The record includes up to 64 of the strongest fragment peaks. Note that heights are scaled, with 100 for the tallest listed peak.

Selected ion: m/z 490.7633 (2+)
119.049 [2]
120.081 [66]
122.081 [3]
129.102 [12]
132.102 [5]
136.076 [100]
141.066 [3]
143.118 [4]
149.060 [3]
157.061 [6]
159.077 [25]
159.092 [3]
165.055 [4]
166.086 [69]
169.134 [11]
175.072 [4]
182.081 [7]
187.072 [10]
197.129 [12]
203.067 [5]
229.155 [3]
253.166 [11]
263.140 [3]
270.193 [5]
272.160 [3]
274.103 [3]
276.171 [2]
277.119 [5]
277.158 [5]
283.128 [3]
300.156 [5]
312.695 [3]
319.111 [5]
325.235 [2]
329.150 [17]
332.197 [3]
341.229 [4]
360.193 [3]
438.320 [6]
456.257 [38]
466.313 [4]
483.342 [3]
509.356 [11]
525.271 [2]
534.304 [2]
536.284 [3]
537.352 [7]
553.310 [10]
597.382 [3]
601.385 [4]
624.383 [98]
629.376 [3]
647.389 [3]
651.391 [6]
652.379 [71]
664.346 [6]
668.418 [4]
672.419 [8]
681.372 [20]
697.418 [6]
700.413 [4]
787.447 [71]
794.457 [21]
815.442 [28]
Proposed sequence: ADLRPVYF
Probability correct: 45%
Alternatives: ADLRVPYF (confidence 30%)
Marked peaks (top candidate):
119.049 [2] "n/a"
120.081 [66] "immonium F"
122.081 [3] "n/a"
129.102 [12] "n/a"
132.102 [5] "n/a"
136.076 [100] "immonium Y"
141.066 [3] "n/a"
143.118 [4] "n/a"
149.060 [3] "n/a"
157.061 [6] "n/a"
159.077 [25] "a2"
159.092 [3] "n/a"
165.055 [4] "n/a"
166.086 [69] "y1"
169.134 [11] "internal-PV-CO"
175.072 [4] "n/a"
182.081 [7] "n/a"
187.072 [10] "b2"
197.129 [12] "internal-PV"
203.067 [5] "n/a"
229.155 [3] "n/a"
253.166 [11] "n/a"
263.140 [3] "internal-VY"
270.193 [5] "internal-LR"
272.160 [3] "a3"
274.103 [3] "n/a"
276.171 [2] "n/a"
277.119 [5] "n/a"
277.158 [5] "b5^2"
283.128 [3] "n/a"
300.156 [5] "b3"
312.695 [3] "n/a"
319.111 [5] "n/a"
325.235 [2] "n/a"
329.150 [17] "y2"
332.197 [3] "n/a"
341.229 [4] "n/a"
360.193 [3] "internal-PVY"
438.320 [6] "n/a"
456.257 [38] "b4"
466.313 [4] "internal-LRPV"
483.342 [3] "n/a"
509.356 [11] "n/a"
525.271 [2] "y4"
534.304 [2] "n/a"
536.284 [3] "b5-NH3"
537.352 [7] "n/a"
553.310 [10] "b5"
597.382 [3] "n/a"
601.385 [4] "n/a"
624.383 [98] "a6"
629.376 [3] "n/a"
647.389 [3] "n/a"
651.391 [6] "n/a"
652.379 [71] "b6"
664.346 [6] "y5-NH3"
668.418 [4] "n/a"
672.419 [8] "n/a"
681.372 [20] "y5"
697.418 [6] "n/a"
700.413 [4] "n/a"
787.447 [71] "a7"
794.457 [21] "y6"
815.442 [28] "b7"

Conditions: The sample is from Caenorhabditis elegans. Sample conditions: strain: syp-4::ha(ie29); gfp::cosa-1(meIs8); genotype: HA-tagged SYP-4, GFP-tagged COSA-1; material: meiotic nuclei from germline; time: young adult (48 hours after L1); medium: peptone-enriched nematode growth medium with E. coli OP50; treatment: bait: anti-HA antibody (SYP-4::HA); extract: anti-HA immunoprecipitation, in-gel digestion. The digest was prepared with chymotrypsin.